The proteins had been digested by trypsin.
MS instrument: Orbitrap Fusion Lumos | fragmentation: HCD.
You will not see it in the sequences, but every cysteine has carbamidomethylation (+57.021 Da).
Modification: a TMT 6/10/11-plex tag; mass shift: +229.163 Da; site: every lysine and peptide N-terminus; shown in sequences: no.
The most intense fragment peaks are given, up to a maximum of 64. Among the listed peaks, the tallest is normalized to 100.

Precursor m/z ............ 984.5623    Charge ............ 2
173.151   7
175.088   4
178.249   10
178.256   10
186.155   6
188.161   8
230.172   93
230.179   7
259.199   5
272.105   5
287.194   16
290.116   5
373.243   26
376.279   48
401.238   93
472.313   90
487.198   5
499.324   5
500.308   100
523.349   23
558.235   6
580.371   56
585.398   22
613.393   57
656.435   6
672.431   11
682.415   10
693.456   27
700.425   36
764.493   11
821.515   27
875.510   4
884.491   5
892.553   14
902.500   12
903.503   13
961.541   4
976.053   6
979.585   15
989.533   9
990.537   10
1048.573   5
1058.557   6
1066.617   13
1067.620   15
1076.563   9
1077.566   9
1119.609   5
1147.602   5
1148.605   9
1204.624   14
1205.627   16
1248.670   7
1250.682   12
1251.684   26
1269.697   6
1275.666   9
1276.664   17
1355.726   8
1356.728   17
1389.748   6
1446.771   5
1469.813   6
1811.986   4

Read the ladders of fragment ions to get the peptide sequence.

Precursor m/z 984.5623, charge 2+, neutral mass 1967.110 Da.

y-ion ladder, read starting at the C-terminus, from H2O plus a proton (19.018):
y1 376.279: +357.261 = K(+229.16)
y2 523.349: +147.070 = F
y3 580.371: +57.022 = G
y4 693.456: +113.085 = L/I
y5 764.493: +71.037 = A
y6 821.515: +57.022 = G
y7 892.553: +71.038 = A
y8 979.585: +87.032 = S
y9 1066.617: +87.032 = S
y? 1355.726: +289.109 = a gap that this step does not resolve
How far from the last y ion to MH+? 612.39 = a gap that this step does not resolve

b ions read from the N-terminal end; the starting point is a proton (1.007):
b1 287.194: +286.187 = G with the terminal +229.16
b2 401.238: +114.044 = N
b3 500.308: +99.070 = V
b4 613.393: +113.085 = L/I
b5 700.425: +87.032 = S
b? 902.500: +202.075 = possibly A + M, or D + S
b? 989.533: +87.033 = S
b? 1076.563: +87.030 = S
b? 1147.602: +71.039 = A
b? 1204.624: +57.022 = G
b? 1275.666: +71.042 = A

These steps get as far as GNVLS[gap 202.075]SSAGALGFK, leaving the gaps open. L = Leu or Ile.

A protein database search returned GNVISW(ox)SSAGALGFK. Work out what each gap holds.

202.075: W(ox), 202.074 by calculation
Whole peptide: calculated 1967.088 Da, measured 1967.110.

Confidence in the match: high, 90%
Annotation: cleaved tag 230.172, a1 259.199, int(SW(ox)-H2O) 272.105, b1 287.194, int(SW(ox)) 290.116, a2 373.243, y1 376.279, b2 401.238, a3 472.313, b3 500.308, y2 523.349, y3 580.371, a4 585.398, b4 613.393, a5 672.431, b5-H2O 682.415, y4 693.456, b5 700.425, y5 764.493, y6 821.515, b6-H2O 884.491, y7 892.553, b6 902.500, b6 13C 903.503, a7 961.541, precursor-NH3++ 976.053, y8 979.585, b7 989.533, b7 13C 990.537, a8 1048.573, b8-H2O 1058.557, y9 1066.617, y9 13C 1067.620, b8 1076.563, b8 13C 1077.566, a9 1119.609, b9 1147.602, b10 1204.624, b10 13C 1205.627, y10-H2O 1250.682, b11 1275.666, y11 1355.726